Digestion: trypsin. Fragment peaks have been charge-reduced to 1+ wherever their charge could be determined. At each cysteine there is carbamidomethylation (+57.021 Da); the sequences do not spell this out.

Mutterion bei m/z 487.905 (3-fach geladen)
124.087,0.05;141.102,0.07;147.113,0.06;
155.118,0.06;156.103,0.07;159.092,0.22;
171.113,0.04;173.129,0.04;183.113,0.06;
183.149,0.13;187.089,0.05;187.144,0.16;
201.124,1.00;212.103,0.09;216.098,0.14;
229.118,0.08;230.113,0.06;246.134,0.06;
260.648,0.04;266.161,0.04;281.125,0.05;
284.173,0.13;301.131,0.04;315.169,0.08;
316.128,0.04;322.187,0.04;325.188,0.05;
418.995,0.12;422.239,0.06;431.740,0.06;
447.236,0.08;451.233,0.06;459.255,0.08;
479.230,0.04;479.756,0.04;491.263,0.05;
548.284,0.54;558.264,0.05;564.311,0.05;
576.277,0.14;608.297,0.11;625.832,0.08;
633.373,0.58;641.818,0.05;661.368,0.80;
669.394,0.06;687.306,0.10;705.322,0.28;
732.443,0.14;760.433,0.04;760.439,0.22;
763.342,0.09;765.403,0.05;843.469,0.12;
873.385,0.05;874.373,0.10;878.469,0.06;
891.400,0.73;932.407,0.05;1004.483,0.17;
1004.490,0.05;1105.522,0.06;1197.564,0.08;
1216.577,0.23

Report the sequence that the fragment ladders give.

A precursor at m/z 487.905 with charge 3+ means a neutral mass of 1460.693 Da.

y ladder as read from the C-terminus, with water plus a proton (19.018) as the base:
y1 147.113: +128.095 = K
y2 284.173: +137.060 = H
y3 447.236: +163.063 = Y
y4 576.277: +129.041 = E
y5 705.322: +129.045 = E
y6 891.400: +186.078 = W
y7 1004.483: +113.083 = L/I
y8 1105.522: +101.039 = T
Last y -> MH+ (whole peptide): 356.18 = a gap, not read here

Together the steps give <gap 356.18>TLWEEYHK, with each open stretch written as its mass. Read L as L or I.

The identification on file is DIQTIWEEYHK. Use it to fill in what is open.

DIQ weighs 356.170, for the gap of 356.18.
Calculated mass 1460.694 Da; observed 1460.693 Da.

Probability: 99%
Identified fragments: 147.113 = y1, 159.092 = immonium W, 201.124 = a2, 212.103 = internal-QT-H2O, 229.118 = b2, 230.113 = internal-QT, 266.161 = y2-H2O, 284.173 = y2, 301.131 = internal-YH, 316.128 = internal-WE, 447.236 = y3, 558.264 = y4-H2O, 576.277 = y4, 608.297 = y9-H2O²⁺, 687.306 = y5-H2O, 705.322 = y5, 873.385 = y6-H2O, 874.373 = y6-NH3, 891.400 = y6, 1004.483 = y7, 1105.522 = y8